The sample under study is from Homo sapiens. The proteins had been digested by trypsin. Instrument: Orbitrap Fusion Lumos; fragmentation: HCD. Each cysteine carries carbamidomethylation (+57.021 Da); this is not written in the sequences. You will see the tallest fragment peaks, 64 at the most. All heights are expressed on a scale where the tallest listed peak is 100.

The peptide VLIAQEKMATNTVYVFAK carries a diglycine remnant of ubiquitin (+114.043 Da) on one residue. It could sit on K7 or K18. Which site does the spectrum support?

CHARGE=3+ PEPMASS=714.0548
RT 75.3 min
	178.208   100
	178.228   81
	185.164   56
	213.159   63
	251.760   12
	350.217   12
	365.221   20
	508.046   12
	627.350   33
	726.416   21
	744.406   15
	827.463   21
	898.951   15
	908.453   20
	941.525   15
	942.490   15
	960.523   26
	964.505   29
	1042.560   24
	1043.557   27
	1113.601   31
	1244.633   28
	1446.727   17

y5 at 627.350, y10 at 1113.601 and y11 at 1244.633: consistent with K7, not with K18. It sits on K7: VLIAQEK[GG]MATNTVYVFAK.

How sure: firm, 99%
Ion assignments:
365.221,y3
627.350,y5
726.416,y6
827.463,y7
941.525,y8
1042.560,y9
1113.601,y10
1244.633,y11
964.505,y16²⁺
213.159,b2
898.951,y15-H2O²⁺
185.164,a2
1043.557,y9 13C